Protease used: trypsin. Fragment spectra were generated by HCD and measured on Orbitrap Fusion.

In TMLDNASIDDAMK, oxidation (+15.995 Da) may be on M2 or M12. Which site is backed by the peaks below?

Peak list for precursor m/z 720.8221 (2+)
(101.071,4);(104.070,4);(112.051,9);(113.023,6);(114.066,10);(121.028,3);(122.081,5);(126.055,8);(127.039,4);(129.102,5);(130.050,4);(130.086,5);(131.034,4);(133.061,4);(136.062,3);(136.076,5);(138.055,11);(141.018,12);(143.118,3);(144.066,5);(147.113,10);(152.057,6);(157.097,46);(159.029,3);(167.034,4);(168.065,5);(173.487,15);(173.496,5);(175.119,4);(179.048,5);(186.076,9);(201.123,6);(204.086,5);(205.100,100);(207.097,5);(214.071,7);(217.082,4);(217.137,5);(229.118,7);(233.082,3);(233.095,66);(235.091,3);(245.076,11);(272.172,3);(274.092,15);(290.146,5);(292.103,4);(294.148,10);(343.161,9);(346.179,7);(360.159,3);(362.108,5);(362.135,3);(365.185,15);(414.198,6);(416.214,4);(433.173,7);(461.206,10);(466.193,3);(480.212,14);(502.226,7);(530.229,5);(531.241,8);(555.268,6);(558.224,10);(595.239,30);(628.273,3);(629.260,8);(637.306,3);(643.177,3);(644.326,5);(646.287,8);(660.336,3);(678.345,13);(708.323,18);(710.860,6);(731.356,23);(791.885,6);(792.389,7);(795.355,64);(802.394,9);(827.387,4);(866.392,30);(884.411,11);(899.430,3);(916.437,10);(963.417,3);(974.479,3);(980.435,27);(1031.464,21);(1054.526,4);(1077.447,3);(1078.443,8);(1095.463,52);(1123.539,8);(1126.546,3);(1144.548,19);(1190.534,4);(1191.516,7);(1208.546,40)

The location is M12: TMLDNASIDDAM[+15.9949]K. Checked against b_2+ at 233.095, y_7+ at 795.355 and y_10+ at 1095.463: M12 fits, no fit for M2.

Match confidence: 0.99
Fragment ions: y_1-H2O+ (129.102), y_1-NH3+ (130.086), y_1+ (147.113), internal-SI (201.123), a_2+ (205.100), internal-LD (229.118), b_2+ (233.095), y_2+ (294.148), internal-LDN (343.161), b_3+ (346.179), internal-MLD (360.159), y_3+ (365.185), internal-LDNA (414.198), y_4-CH4SO+ (416.214), b_4+ (461.206), y_4+ (480.212), y_5-CH4SO+ (531.241), b_5-NH3+ (558.224), y_5+ (595.239), b_6-H2O+ (628.273), b_6-NH3+ (629.260), y_6-CH4SO+ (644.326), b_6+ (646.287), y_6+ (708.323), y_7-CH4SO+ (731.356), y_7+ (795.355), y_8-CH4SO+ (802.394), y_8+ (866.392), y_9-CH4SO+ (916.437), y_9-NH3+ (963.417), y_9+ (980.435), y_10-CH4SO+ (1031.464), y_10-H2O+ (1077.447), y_10-NH3+ (1078.443), y_10+ (1095.463), y_11-CH4SO+ (1144.548), y_11-H2O+ (1190.534), y_11-NH3+ (1191.516), y_11+ (1208.546)